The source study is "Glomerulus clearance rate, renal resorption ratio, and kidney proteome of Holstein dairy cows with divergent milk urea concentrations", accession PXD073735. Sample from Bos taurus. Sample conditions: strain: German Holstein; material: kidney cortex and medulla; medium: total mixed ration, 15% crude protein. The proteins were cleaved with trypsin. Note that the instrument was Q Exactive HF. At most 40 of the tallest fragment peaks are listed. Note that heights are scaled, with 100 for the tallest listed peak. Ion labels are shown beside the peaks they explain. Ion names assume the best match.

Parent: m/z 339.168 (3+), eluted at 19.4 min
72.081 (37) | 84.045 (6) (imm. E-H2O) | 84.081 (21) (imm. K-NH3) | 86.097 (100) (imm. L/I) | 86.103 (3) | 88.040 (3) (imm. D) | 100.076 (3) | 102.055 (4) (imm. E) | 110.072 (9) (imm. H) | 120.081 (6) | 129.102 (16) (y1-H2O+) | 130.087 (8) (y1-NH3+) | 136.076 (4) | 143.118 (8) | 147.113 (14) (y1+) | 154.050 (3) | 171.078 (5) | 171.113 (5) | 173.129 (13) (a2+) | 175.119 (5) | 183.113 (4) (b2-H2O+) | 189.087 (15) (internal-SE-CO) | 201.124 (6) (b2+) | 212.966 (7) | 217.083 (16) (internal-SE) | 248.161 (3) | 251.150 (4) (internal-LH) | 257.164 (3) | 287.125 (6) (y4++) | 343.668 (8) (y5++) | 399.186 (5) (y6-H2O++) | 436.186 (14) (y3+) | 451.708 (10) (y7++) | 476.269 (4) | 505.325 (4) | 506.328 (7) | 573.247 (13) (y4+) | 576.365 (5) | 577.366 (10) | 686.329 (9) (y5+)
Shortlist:
- LSELHC(+71.04)DK (99%)
Modifications: propionamide on C6 | Formula: C42H70N12O15S | Calculated mass: 1014.4804 Da | Share of listed intensity explained: 71% | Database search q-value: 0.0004 | Residues whose order the peaks leave open: C6-D7